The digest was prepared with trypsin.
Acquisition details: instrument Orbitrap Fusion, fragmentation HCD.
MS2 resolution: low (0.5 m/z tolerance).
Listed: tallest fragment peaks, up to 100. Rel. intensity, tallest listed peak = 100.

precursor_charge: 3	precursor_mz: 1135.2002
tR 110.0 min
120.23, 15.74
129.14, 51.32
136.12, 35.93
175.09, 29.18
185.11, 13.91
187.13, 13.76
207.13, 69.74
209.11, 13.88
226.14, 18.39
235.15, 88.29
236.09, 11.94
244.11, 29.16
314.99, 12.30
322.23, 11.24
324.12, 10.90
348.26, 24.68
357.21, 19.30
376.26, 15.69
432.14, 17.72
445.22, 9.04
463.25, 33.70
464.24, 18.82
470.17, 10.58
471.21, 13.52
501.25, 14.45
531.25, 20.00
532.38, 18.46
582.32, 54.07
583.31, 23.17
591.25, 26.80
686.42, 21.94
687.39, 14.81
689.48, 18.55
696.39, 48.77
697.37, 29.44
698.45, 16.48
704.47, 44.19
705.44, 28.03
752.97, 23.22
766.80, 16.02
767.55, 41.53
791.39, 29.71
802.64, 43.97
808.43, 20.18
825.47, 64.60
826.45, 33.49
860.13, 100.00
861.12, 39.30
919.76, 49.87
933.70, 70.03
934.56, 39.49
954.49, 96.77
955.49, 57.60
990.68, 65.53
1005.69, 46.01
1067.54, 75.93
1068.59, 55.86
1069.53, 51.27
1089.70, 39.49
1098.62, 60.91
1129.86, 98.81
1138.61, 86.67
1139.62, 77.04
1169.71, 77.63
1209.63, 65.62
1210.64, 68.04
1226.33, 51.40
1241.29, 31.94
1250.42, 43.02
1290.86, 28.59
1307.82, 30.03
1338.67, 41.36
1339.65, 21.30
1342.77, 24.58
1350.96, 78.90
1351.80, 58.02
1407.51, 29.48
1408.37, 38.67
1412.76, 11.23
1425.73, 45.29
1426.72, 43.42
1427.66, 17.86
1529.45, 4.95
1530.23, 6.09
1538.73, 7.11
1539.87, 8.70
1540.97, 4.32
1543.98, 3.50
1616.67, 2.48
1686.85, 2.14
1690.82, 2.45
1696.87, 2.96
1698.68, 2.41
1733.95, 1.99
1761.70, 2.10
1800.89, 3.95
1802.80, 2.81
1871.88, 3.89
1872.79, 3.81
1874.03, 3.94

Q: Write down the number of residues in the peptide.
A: A total of 28 residues.

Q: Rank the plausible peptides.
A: SFLDKLSDYYYHADFLSEAALEENPYFR (confidence 0.99)

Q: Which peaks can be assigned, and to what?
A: 860.13 is b14²⁺, 954.49 is y7, 235.15 is b2, 1138.61 is y9, 1350.96 is y22²⁺, 1139.62 is y9 M+1, 1067.54 is y8, 933.70 is b15²⁺, 207.13 is a2, 1209.63 is y10, 825.47 is y6, 955.49 is y7 M+1, 1068.59 is y8 M+1, 582.32 is y4, 696.39 is y5, 1425.73 is y12, 704.47 is b6, 802.64 is b13²⁺, 1426.72 is y12 M+1, 1338.67 is y11, 136.12 is imm Y, 463.25 is b4, 826.45 is y6 M+1, 791.39 is b7, 1407.51 is y23²⁺, 175.09 is y1, 591.25 is b5, 348.26 is b3, 583.31 is y4 M+1, 686.42 is b6-H2O, 1339.65 is y11 M+1, 808.43 is y6-NH3, 689.48 is b17³⁺ or b11-H2O²⁺, 766.80 is b12²⁺, 120.23 is imm F, 322.23 is y2, 445.22 is b4-H2O, 1538.73 is y13, 1800.89 is y15, 1871.88 is y16, 1872.79 is y16 M+1, 1690.82 is a14

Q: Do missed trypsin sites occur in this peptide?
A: 1 found, after K5.

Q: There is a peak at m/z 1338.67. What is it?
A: The ion y11 gives the peak at m/z 1338.67; it corresponds to the last 11 residues (EAALEENPYFR), charge 1+.

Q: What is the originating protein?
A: Oxysterol-binding protein-related protein 8 (Osbpl8, B9EJ86), residues 434 to 461.

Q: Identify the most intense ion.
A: m/z 860.13, ion b14²⁺, the first 14 residues (SFLDKLSDYYYHAD), charge 2+.